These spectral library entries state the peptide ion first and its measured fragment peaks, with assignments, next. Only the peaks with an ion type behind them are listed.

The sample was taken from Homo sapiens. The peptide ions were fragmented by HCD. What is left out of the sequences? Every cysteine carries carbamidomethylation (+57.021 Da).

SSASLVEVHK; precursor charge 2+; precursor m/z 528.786
-----
102.055=187 immonium E
110.071=905 immonium H
129.102=239 y1-H2O
130.086=155 y1-NH3
131.082=225 SA-CO internal
147.076=665 a2
147.113=280 y1
157.061=642 b2-H2O
159.076=171 SA internal
173.128=233 SL-CO internal
175.071=511 b2
185.165=56 LV-CO internal
201.123=127 SL internal
209.140=238 VH-CO internal
213.160=64 LV internal
228.098=633 b3-H2O
229.118=97 VE internal
237.135=289 VH internal
246.109=121 b3
266.161=501 y2-H2O
284.172=999 y2
300.192=77 SLV internal
315.130=229 b4-H2O
333.141=91 b4
342.202=76 LVE internal
366.177=138 EVH internal
383.240=307 y3
429.235=132 SLVE internal
465.246=90 VEVH internal
494.272=110 y4-H2O
512.283=306 y4
611.352=579 y5
724.436=248 y6
793.459=58 y7-H2O
811.468=397 y7
882.506=169 y8
-----
How sure: confident, 99%

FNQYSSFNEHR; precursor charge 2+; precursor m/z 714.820
-----
110.072=28 immonium H
120.081=372 immonium F
136.076=53 immonium Y
175.119=196 y1
234.124=29 a2
243.109=110 NQ internal
245.094=100 b2-NH3
262.120=241 b2
264.134=26 QY-CO internal
292.131=41 QY internal
312.179=264 y2
372.167=36 b3-H2O
373.151=101 b3-NH3
390.178=209 b3
438.704=34 y7^2
441.223=31 y3
553.246=38 b4
555.260=170 y4
575.259=133 y9-H2O^2
575.752=287 y9-NH3^2
702.336=170 y5
706.307=46 precursor-NH3^2
789.362=297 y6
859.373=49 y7-NH3
876.399=999 y7
1039.462=664 y8
1150.506=144 y9-NH3
1167.531=200 y9
-----
How sure: confident, 99%

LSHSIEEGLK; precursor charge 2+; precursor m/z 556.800
-----
110.071=430 immonium H
129.102=158 y1-H2O
130.086=199 y1-NH3
147.113=297 y1
173.128=68 a2
197.103=37 SH-CO internal
201.123=84 b2
207.086=30 SH-H2O internal
225.098=238 SH internal
260.197=41 y2
317.218=194 y3
320.172=140 b3-H2O
338.183=169 b3
407.206=47 b4-H2O
425.213=55 b4
428.252=54 y4-H2O
446.261=82 y4
447.737=419 y8-H2O^2
456.742=975 y8^2
491.253=212 y9-H2O^2
500.258=503 y9^2
520.285=59 b5-H2O
547.798=250 precursor-H2O^2
575.303=83 y5
688.386=214 y6
775.419=999 y7
835.388=60 b8-H2O
853.400=84 b8
912.476=177 y8
-----
How sure: confident, 99%